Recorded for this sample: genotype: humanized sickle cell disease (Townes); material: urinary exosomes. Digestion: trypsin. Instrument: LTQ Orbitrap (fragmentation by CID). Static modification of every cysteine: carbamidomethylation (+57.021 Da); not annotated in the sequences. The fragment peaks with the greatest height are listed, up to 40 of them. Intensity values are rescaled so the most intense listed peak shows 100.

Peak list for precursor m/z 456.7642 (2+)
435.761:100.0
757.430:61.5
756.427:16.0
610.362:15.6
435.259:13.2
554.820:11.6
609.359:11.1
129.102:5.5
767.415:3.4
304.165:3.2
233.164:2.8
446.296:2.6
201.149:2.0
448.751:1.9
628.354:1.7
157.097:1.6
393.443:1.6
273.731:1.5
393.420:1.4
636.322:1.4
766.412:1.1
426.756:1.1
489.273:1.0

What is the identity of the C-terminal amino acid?
K = lysine.

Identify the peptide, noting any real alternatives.
(carb)-IFYSVLK (highly likely, 90%)

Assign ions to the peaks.
756.43  y6
609.36  y5
129.10  a1
304.17  b2
446.30  y4
157.10  b1
766.41  b6

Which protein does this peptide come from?
Pro-epidermal growth factor (Egf, P01132), residues 265 to 271.

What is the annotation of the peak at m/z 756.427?
m/z 756.427 is identified as y6, representing the last 6 residues (FYSVLK), charge 1+.